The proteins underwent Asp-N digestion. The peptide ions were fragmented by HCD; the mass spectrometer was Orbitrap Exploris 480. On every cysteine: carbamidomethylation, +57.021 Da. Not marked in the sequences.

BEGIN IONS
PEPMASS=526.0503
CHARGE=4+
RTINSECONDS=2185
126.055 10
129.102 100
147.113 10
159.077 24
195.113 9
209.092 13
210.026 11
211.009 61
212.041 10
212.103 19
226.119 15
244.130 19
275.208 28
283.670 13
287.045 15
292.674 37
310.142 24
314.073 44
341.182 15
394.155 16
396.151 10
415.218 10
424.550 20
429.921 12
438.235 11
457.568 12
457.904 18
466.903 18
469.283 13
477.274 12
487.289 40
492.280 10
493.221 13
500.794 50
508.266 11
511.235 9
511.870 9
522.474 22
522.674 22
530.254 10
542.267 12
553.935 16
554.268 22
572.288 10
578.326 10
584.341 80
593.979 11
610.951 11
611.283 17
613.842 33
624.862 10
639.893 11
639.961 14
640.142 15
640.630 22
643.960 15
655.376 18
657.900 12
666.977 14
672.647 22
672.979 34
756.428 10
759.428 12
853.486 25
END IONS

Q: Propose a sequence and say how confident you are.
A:
* DKKPPPGAVKVMPTAPPDKK	99%

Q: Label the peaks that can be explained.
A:
ion	m/z
y1-H2O+	129.102
y5+	584.341
y4+	487.289
y5++	292.674
y2+	275.208
y8+	853.486
int. PPD	310.142
b2+	244.130
y6+	655.376
b2-H2O+	226.119
int. PDK	341.182
b4+	469.283
b5++	283.670
b15++	759.428
int. PPDK	438.235
b12++	624.862
y7+	756.428
y1+	147.113

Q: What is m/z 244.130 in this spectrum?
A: m/z 244.130, ion b2+, the first 2 residues (DK), charge 1+.

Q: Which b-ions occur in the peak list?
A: b2, b4, b5, b12 and b15.